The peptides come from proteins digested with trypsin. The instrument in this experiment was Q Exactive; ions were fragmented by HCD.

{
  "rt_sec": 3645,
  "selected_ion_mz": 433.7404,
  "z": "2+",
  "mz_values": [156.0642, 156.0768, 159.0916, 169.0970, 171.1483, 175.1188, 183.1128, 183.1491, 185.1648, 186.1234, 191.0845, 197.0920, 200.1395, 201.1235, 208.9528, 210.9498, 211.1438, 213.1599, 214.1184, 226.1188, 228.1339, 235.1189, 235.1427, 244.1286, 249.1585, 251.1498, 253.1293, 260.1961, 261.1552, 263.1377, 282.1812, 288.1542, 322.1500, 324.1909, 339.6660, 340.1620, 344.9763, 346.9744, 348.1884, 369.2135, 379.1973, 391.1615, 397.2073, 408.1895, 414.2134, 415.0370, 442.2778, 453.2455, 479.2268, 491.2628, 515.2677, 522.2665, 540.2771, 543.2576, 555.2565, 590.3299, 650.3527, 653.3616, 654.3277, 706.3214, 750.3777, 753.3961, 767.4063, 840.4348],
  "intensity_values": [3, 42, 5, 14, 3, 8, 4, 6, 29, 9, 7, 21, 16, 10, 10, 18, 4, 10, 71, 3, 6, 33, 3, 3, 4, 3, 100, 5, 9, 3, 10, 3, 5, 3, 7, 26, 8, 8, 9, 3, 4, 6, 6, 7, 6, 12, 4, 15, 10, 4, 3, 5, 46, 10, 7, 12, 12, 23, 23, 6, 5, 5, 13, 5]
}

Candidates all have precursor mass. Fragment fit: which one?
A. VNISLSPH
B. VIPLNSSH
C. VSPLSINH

VNISLSPH, option A. Matched b and y ions per candidate: 8 for A, 4 for B and 2 for C.

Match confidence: firm, 99%
Fragment matches: y1 = 156.0768; int(IS-H2O) = 183.1128; a2 = 186.1234; b2-NH3 = 197.0920; int(NI-CO) = 200.1395; int(IS) = 201.1235; b2 = 214.1184; int(NI) = 228.1339; y2-H2O = 235.1189; y2 = 253.1293; int(SLS) = 288.1542; y3-H2O = 322.1500; y3 = 340.1620; b4-NH3 = 397.2073; y4 = 453.2455; y5-H2O = 522.2665; y5 = 540.2771; y6 = 653.3616; y7-NH3 = 750.3777; y7 = 767.4063